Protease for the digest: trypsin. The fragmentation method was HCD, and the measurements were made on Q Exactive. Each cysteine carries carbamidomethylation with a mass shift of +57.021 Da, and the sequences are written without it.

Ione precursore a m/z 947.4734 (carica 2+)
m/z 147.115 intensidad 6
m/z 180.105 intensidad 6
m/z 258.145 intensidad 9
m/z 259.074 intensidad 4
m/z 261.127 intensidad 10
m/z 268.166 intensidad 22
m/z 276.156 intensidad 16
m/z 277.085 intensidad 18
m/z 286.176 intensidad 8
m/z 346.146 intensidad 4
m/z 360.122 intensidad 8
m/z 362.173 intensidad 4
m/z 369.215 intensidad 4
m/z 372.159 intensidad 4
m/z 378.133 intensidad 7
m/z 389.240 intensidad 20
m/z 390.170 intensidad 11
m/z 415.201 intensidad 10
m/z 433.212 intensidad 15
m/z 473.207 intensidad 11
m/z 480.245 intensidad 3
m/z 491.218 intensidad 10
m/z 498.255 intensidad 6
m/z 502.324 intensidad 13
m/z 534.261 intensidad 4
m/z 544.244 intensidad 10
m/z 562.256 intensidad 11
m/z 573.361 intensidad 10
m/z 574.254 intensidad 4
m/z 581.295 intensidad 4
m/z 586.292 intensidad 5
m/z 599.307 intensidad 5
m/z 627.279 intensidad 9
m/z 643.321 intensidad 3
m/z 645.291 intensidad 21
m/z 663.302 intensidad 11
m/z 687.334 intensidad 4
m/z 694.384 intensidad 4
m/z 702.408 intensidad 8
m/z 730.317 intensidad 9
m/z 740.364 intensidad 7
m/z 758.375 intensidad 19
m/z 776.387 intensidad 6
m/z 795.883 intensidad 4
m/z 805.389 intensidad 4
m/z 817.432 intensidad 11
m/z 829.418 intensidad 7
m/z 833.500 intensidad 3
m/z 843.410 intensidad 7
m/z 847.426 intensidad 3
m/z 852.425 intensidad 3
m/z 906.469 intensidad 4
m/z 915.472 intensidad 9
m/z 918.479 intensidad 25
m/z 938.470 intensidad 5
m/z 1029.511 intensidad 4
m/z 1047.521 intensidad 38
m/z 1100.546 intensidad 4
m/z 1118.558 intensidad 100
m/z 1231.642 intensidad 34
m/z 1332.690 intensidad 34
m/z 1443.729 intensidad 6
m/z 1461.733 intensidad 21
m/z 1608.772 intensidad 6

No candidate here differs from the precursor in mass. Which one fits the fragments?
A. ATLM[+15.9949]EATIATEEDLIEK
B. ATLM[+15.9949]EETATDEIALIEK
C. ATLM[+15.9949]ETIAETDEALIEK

C: ATLM[+15.9949]ETIAETDEALIEK. Ion types: b and y; matched: 12 for A, 11 for B and 20 for C.

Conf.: confident, 99%
Ions assigned:
147.115 y(1)
258.145 y(2)-H2O
259.074 internal M[+15.9949]E-H2O
261.127 internal LM[+15.9949]
268.166 b(3)-H2O
276.156 y(2)
277.085 internal M[+15.9949]E
286.176 b(3)
360.122 internal M[+15.9949]ET-H2O
362.173 internal TLM[+15.9949]
369.215 b(4)-CH4SO
372.159 internal LM[+15.9949]E-H2O
378.133 internal M[+15.9949]ET
389.240 y(3)
390.170 internal LM[+15.9949]E
415.201 b(4)-H2O
433.212 b(4)
491.218 internal TLM[+15.9949]E
498.255 b(5)-CH4SO
502.324 y(4)
534.261 a(5)
544.244 b(5)-H2O
562.256 b(5)
573.361 y(5)
599.307 b(6)-CH4SO
645.291 b(6)-H2O
663.302 b(6)
702.408 y(6)
758.375 b(7)-H2O
776.387 b(7)
795.883 y(14)-H2O^2+
817.432 y(7)
829.418 b(8)-H2O
847.426 b(8)
852.425 y(15)-H2O^2+
915.472 precursor-CH4SO^2+
918.479 y(8)
938.470 precursor-H2O^2+
1029.511 y(9)-H2O
1047.521 y(9)
1100.546 y(10)-H2O
1118.558 y(10)
1231.642 y(11)
1332.690 y(12)
1443.729 y(13)-H2O
1461.733 y(13)
1608.772 y(14)